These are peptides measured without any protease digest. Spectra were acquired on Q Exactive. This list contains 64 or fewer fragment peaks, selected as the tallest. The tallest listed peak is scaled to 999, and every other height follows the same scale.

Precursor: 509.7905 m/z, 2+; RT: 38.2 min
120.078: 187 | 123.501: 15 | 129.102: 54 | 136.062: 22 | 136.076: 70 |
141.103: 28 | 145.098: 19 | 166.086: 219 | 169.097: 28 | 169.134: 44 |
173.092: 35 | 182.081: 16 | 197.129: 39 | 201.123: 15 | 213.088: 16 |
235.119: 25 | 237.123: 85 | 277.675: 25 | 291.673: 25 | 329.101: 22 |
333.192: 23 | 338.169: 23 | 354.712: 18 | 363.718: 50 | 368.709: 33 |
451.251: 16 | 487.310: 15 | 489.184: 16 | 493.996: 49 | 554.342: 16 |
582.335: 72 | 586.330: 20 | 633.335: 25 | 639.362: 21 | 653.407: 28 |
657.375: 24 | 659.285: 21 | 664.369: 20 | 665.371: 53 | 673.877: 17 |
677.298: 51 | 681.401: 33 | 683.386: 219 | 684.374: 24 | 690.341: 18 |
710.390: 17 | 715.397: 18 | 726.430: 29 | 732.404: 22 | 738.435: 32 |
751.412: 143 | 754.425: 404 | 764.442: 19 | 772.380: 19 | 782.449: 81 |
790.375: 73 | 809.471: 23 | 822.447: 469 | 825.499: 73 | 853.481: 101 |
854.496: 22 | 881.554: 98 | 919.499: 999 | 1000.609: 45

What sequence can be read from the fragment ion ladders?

Precursor neutral mass is 1017.566 Da (m/z 509.7905, charge state 2+).

Reading the y ions from the C-terminus, with water plus a proton (19.018) as the start:
y1 166.086: +147.068 = F
y2 237.123: +71.037 = A
y3 338.169: +101.046 = T
y4 451.251: +113.082 = L/I
y6 664.369: +213.118 = tentatively G + R, or N + V, order unknown
y7 751.412: +87.043 = S
y8 822.447: +71.035 = A
y9 919.499: +97.052 = P
Last y ion to MH+: 99.07 = V

The b series goes from the N-terminus, and its starting value is a proton (1.007):
b2 197.129: +196.122 = tentatively P + V, order unknown
b? 681.401: +484.272 = a stretch that the mass alone does not identify
b? 782.449: +101.048 = T
b? 853.481: +71.032 = A
Final b -> MH+ less water: 147.08 = F

Reading, N- to C-terminus: VPAS[213.118 Da]LTAF (unresolved stretches are given as masses). L = Leu or Ile.

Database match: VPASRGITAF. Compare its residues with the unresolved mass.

213.118 = RG (calculated 213.123)
Total: 1017.561 Da calculated, 1017.566 Da from the precursor.

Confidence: confident
Annotated peaks:
- imm(F), 120.078
- internal PA-CO, 141.103
- internal TA-CO, 145.098
- y1, 166.086
- internal PA, 169.097
- a2, 169.134
- internal TA, 173.092
- b2, 197.129
- y2, 237.123
- y3, 338.169
- y4, 451.251
- internal PASRGI, 582.335
- a7, 653.407
- y6, 664.369
- b7, 681.401
- y7, 751.412
- b8-H2O, 764.442
- b8, 782.449
- y8, 822.447
- b9, 853.481
- y9, 919.499